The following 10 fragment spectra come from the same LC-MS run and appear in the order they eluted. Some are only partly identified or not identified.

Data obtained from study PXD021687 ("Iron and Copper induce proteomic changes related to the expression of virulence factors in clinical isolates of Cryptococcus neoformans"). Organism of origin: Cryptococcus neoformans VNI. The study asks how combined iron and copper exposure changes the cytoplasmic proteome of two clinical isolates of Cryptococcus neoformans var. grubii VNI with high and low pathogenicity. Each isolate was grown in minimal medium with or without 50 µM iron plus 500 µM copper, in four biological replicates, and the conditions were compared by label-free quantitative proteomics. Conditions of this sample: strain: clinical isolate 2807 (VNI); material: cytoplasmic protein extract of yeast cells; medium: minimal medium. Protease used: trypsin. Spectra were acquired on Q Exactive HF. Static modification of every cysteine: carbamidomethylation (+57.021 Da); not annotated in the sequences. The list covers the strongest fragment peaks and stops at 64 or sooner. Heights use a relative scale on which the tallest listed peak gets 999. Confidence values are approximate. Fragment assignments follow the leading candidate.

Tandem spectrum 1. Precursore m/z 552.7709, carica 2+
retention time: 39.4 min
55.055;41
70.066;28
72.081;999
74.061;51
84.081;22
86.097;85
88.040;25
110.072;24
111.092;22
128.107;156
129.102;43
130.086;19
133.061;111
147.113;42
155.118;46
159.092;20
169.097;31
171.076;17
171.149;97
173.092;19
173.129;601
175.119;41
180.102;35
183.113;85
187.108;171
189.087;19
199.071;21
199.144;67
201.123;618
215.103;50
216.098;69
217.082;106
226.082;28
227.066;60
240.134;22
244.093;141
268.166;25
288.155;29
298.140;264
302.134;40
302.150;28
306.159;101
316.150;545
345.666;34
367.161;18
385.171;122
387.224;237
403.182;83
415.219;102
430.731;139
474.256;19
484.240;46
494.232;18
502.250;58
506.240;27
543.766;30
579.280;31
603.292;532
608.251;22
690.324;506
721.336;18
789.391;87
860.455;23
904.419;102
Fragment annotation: 175.119 y1 +R, 306.159 y2 +M, 506.240 y4 +AE, 603.292 y5 +P, 302.150 y5 2+, 690.324 y6 +S, 345.666 y6 2+, 789.391 y7 +V, 904.419 y8 +D, 201.123 b2 +VT, 316.150 b3 +D, 415.219 b4 +V, 502.250 b5 +S, 494.232 y9-H2O 2+, 183.113 b2-H2O, 298.140 b3-H2O, 484.240 b5-H2O, 173.129 a2, 288.155 a3, 387.224 a4, 474.256 a5, 543.766 prec-H2O 2+, 169.097 int PA, 187.108 int VS, 189.087 int TD-CO, 199.071 int TD-H2O, 215.103 int DV, 217.082 int TD, 302.134 int DVS, 385.171 int SPAE, 403.182 int TDVS, 70.066 imm(P), 72.081 imm(V), 74.061 imm(T), 88.040 imm(D)
Candidates, best first: {"VTDVSPAEMR": 0.99}

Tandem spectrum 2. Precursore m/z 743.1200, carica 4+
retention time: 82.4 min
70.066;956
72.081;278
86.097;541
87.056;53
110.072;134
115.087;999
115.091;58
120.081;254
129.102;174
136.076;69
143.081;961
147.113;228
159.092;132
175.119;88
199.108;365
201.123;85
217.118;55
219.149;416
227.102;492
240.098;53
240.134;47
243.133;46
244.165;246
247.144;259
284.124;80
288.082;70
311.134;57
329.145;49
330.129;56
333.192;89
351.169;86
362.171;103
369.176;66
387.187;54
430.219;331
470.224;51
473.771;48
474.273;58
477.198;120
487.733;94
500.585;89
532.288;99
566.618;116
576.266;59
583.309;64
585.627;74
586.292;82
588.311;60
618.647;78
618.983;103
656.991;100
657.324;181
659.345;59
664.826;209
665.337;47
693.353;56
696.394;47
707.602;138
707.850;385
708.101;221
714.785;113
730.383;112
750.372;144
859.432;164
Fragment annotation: 147.113 y1 +K, 333.192 y2 +W, 532.288 y4 +AQ, 859.432 y7 +PTE, 430.219 y7 2+, 487.733 y8 2+ +D, 664.826 y12 2+, 707.602 y26 4+, 143.081 b2 +AA, 240.134 b3 +P, 369.176 b4 +E, 129.102 y1-H2O, 351.169 b4-H2O, 115.087 a2, 199.108 int PT, 201.123 int SI, 227.102 int PE, 284.124 int PEG, 311.134 int EAQ-H2O, 329.145 int EAQ, 387.187 int EGSI, 470.224 int PTGVD, 583.309 int PEGSIV, 70.066 imm(P), 72.081 imm(V), 86.097 imm(L/I), 87.056 imm(N), 110.072 imm(H), 159.092 imm(W), 707.850 y26 4+ isotope, 708.101 y26 4+ 2nd isotope
Candidates, best first: {"AAPEGSIVLLHACAHNPTGVDPTEAQWK": 0.90}

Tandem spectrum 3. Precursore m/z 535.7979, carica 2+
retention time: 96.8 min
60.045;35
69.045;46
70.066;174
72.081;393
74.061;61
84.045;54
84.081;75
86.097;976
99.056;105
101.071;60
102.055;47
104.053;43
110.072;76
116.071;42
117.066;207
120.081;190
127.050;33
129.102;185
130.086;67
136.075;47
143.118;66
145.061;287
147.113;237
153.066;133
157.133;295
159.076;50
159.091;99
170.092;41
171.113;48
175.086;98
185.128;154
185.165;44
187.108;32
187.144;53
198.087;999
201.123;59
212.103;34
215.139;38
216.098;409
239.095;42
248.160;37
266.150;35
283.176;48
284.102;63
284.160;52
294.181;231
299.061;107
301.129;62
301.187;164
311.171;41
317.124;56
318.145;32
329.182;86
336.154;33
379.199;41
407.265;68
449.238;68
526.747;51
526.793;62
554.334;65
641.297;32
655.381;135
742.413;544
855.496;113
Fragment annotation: 147.113 y1 +K, 294.181 y2 +F, 407.265 y3 +L, 554.334 y4 +F, 655.381 y5 +T, 742.413 y6 +S, 855.496 y7 +L, 145.061 b2 +GS, 216.098 b3 +A, 329.182 b4 +L, 129.102 y1-H2O, 130.086 y1-NH3, 127.050 b2-H2O, 198.087 b3-H2O, 311.171 b4-H2O, 117.066 a2, 301.187 a4, 526.793 prec-H2O 2+, 157.133 int AL-CO, 159.076 int SA, 185.128 int AL, 201.123 int LS, 318.145 int STF-H2O, 336.154 int STF, 449.238 int LSTF, 60.045 imm(S), 74.061 imm(T), 84.081 imm(K-NH3), 86.097 imm(L/I), 120.081 imm(F)
Candidates, best first: {"GSALSTFLFK": 0.99}

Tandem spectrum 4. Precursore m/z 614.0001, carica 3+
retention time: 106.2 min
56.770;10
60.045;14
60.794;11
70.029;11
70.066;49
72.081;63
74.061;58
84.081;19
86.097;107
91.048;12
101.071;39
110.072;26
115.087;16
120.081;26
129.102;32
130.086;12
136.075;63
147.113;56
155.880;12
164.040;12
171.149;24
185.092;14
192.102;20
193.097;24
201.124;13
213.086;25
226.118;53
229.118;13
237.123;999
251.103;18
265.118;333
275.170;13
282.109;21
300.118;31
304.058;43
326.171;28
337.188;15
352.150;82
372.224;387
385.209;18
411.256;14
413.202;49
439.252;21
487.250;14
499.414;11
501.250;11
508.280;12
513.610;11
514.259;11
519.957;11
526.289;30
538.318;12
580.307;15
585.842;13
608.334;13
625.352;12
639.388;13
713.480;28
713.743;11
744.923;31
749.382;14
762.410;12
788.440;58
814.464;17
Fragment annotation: 147.113 y1 +K, 74.061 y1 2+, 275.170 y2 +Q, 372.224 y3 +P, 487.250 y4 +D, 814.464 y7 +TIL, 744.923 y13 2+, 788.440 y14 2+ +S, 265.118 b2 +TY, 352.150 b3 +S, 129.102 y1-H2O, 130.086 y1-NH3, 237.123 a2, 185.092 int SP, 201.124 int DL-CO, 213.086 int PD, 226.118 int PQ, 229.118 int DL, 251.103 int YS, 282.109 int SPD-H2O, 300.118 int SPD, 326.171 int PDL, 413.202 int SPDL, 439.252 int PDLI, 60.045 imm(S), 70.066 imm(P), 72.081 imm(V), 84.081 imm(K-NH3), 86.097 imm(L/I), 101.071 imm(Q), 110.072 imm(H), 136.075 imm(Y)
Candidates, best first: {"TYSPDLIVHTILDPQK": 0.90}

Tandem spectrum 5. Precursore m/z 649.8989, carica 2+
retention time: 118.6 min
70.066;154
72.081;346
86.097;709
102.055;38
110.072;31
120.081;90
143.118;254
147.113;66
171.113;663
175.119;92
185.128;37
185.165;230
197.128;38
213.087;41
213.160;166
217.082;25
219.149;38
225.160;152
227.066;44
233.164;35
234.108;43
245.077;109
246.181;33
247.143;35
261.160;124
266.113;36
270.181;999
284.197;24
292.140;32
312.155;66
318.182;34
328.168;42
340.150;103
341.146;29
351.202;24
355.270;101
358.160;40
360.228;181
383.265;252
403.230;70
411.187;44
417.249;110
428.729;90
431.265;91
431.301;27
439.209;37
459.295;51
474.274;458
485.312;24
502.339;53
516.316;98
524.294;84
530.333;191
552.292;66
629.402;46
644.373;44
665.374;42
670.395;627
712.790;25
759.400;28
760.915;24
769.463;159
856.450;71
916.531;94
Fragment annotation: 147.113 y1 +K, 246.181 y2 +V, 474.274 y4 +PM, 670.395 y6 +PV, 769.463 y7 +V, 916.531 y8 +F, 171.113 b2 +AV, 270.181 b3 +V, 383.265 b4 +I, 530.333 b5 +F, 629.402 b6 +V, 143.118 a2, 355.270 a4, 502.339 a5, 185.165 int VI-CO, 197.128 int VP, 213.160 int VI, 219.149 int FV-CO, 233.164 int IF-CO, 247.143 int FV, 261.160 int IF, 328.168 int VPM, 360.228 int VIF, 459.295 int VVIF, 524.294 int PVPMV, 70.066 imm(P), 72.081 imm(V), 86.097 imm(L/I), 120.081 imm(F)
Candidates, best first: {"AVVIFVPVPMVK": 0.99}
Probable second peptide in the scan: EDIAPGHFIIPDQIIDR [z=3] - 175.119 y1, 245.077 b2, 358.160 b3, 403.230 y3, 516.316 y4, 644.373 y5, 759.400 y6, 856.450 y7

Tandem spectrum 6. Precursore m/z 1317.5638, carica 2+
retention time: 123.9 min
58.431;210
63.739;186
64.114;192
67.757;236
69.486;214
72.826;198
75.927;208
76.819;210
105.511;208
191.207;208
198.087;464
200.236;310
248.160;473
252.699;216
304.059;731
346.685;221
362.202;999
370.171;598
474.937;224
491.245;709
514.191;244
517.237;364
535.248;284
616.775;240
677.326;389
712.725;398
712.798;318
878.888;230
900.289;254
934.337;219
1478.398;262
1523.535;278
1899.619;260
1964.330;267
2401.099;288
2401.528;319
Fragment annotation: 248.160 y2 +TK, 362.202 y3 +N, 491.245 y4 +E, 677.326 y5 +W, 535.248 b6, 198.087 b3-H2O, 370.171 b5-H2O, 517.237 b6-H2O
Candidates, best first: {"GSAATFNDWEEFGGSTWNWENTK": 0.60}

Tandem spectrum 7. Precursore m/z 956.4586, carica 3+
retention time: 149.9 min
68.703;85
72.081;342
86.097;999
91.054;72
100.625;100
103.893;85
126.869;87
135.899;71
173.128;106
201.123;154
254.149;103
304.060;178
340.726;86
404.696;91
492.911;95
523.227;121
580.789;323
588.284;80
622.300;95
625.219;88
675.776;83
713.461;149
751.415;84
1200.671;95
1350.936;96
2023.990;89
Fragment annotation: 523.227 y5, 622.300 y6 +V, 580.789 y12 2+, 201.123 b2 +SL, 173.128 a2, 254.149 int VPG, 72.081 imm(V), 86.097 imm(L/I)
Candidates, best first: {"SLDDASDFTESVDLLVPGVGEVVGGSM[Oxidation]R": 0.60}

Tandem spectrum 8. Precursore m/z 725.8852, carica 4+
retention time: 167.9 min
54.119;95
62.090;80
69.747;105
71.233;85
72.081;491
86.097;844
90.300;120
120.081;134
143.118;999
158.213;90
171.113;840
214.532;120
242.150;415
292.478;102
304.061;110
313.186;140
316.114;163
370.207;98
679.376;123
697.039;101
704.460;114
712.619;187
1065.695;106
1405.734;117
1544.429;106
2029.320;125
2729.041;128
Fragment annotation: 171.113 b2 +AV, 242.150 b3 +A, 313.186 b4 +A, 370.207 b5 +G, 143.118 a2, 72.081 imm(V), 86.097 imm(L/I), 120.081 imm(F)
Candidates, best first: {"AVAAGILQDVHDAVVEGKTFTDIKGSMK": 0.60}

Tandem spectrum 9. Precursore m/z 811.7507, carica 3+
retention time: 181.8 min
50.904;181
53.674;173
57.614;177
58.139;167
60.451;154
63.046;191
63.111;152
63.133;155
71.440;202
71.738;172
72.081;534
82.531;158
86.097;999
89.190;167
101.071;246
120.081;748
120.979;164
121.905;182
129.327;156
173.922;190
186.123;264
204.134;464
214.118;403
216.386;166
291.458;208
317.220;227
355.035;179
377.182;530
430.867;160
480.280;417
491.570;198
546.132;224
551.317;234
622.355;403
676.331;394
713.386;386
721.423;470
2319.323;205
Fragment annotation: 204.134 y2 +GK, 317.220 y3 +L, 480.280 y4 +Y, 551.317 y5 +A, 622.355 y6 +A, 721.423 y7 +V, 214.118 b2 +VN, 377.182 b3 +Y, 676.331 b6 +LGE, 186.123 a2, 72.081 imm(V), 86.097 imm(L/I), 101.071 imm(Q), 120.081 imm(F)
Candidates, best first: {"VNYLGEPTDFSFTQLVAAYLGK": 0.90}

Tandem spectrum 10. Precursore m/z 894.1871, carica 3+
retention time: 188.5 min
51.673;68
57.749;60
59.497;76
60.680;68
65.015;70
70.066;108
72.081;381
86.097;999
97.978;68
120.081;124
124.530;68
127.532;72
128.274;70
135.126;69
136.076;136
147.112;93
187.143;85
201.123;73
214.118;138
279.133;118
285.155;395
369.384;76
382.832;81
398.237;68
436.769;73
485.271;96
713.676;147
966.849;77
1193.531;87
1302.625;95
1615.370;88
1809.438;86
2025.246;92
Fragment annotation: 214.118 b2 +VN, 285.155 b3 +A, 398.237 b4 +L, 485.271 b5 +S, 201.123 int LS, 70.066 imm(P), 72.081 imm(V), 86.097 imm(L/I), 136.076 imm(Y)
Candidates, best first: {"VNALSPGYVLTNLTKVILDANPVLR": 0.60}